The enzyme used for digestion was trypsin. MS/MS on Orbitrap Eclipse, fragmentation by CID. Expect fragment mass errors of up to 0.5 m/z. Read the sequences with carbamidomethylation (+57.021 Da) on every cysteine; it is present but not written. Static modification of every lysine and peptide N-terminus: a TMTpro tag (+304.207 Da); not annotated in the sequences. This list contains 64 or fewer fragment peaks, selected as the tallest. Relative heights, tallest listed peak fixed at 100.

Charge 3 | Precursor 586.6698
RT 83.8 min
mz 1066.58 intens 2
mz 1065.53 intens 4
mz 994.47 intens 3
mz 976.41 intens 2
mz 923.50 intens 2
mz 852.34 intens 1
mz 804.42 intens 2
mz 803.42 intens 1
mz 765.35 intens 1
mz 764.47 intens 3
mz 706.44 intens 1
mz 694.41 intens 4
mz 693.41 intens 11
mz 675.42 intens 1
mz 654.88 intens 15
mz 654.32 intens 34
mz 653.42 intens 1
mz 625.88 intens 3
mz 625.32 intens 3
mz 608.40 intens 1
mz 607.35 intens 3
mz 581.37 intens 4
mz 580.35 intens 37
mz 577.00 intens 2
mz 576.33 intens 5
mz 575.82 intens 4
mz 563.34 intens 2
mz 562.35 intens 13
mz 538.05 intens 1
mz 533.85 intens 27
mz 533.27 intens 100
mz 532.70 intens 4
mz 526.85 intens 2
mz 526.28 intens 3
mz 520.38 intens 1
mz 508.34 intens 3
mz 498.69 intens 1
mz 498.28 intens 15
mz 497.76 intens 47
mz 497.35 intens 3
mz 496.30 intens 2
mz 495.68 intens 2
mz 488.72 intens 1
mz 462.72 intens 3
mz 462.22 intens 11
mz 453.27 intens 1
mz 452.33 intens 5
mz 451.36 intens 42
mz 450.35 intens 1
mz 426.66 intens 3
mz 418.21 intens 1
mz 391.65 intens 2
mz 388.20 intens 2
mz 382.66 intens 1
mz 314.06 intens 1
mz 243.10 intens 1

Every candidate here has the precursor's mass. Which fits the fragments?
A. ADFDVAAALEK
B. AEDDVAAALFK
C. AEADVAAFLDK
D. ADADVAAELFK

Best fit: A

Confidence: very high
Peak identities:
ion	m/z
b5++	426.66
y1	451.36
y1 13C	452.33
b6++	462.22
b7++	497.76
b8++	533.27
y2-H2O	562.35
y2	580.35
y2 13C	581.37
y9-H2O++	625.32
b10++	654.32
y3	693.41
y3 13C	694.41
y4	764.47
y4 13C	765.35
b6	923.50
b7	994.47
b8	1065.53
b8 13C	1066.58